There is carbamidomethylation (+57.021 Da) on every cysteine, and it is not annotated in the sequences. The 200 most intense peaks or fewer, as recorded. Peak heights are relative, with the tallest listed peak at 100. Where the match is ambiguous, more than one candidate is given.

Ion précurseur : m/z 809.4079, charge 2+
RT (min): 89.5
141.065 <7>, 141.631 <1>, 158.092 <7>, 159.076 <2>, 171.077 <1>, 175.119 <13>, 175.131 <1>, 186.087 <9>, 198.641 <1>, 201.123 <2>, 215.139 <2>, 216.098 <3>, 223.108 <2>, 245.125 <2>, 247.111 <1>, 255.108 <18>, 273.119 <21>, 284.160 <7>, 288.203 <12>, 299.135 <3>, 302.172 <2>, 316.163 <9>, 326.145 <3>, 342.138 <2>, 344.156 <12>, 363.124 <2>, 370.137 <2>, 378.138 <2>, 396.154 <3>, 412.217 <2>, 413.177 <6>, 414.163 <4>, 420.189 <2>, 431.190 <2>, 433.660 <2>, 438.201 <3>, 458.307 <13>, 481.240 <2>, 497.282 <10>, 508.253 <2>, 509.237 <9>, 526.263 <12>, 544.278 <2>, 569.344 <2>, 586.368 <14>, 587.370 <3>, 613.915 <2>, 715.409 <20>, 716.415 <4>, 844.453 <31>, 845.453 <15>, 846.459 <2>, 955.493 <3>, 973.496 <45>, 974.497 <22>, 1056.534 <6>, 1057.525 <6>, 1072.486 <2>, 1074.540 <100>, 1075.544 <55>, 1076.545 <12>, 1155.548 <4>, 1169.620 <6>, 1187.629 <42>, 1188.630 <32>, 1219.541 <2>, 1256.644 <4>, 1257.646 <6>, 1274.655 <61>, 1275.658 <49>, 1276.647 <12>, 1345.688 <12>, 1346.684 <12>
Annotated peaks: y1 +R = 175.119, y2 +L = 288.203, y4 +GI = 458.307, y5 +Q = 586.368, y6 +E = 715.409, y7 +E = 844.453, y8 +E = 973.496, y9 +T = 1074.540, y10 +L = 1187.629, y11 +S = 1274.655, y12 +A = 1345.688, b2 +GT = 159.076, b3 +N = 273.119, b4 +A = 344.156, b5 +S = 431.190, b6 +L = 544.278, y1-NH3 = 158.092, y5-NH3 = 569.344, y8-H2O = 955.493, y9-H2O = 1056.534, y10-H2O = 1169.620, y11-H2O = 1256.644, y11-NH3 = 1257.646, b2-H2O = 141.065, b3-H2O = 255.108, b4-H2O = 326.145, b5-H2O = 413.177, b5-NH3 = 414.163, b6-H2O = 526.263, a3 = 245.125, a4 = 316.163, int. NA = 186.087, int. SL = 201.123, int. LT = 215.139, int. TN = 216.098, int. SLT-H2O = 284.160, int. SLT = 302.172, y5 13C = 587.370, y6 13C = 716.415, y7 13C = 845.453, y7 13C2 = 846.459, y8 13C = 974.497, y9 13C = 1075.544, y9 13C2 = 1076.545, y10 13C = 1188.630, y11 13C = 1275.658, y12 13C = 1346.684
Suggested sequence: GTNASLTEEEQGILR (99%)
Molecular formula: C66H112N20O27; Error: +0.4 ppm; Explained intensity: 90%; Residues the ladder does not order: G1-T2, G12-I13

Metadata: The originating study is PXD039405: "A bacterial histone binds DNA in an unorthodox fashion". Proteins were proteolysed with trypsin. Peptides were fragmented with HCD.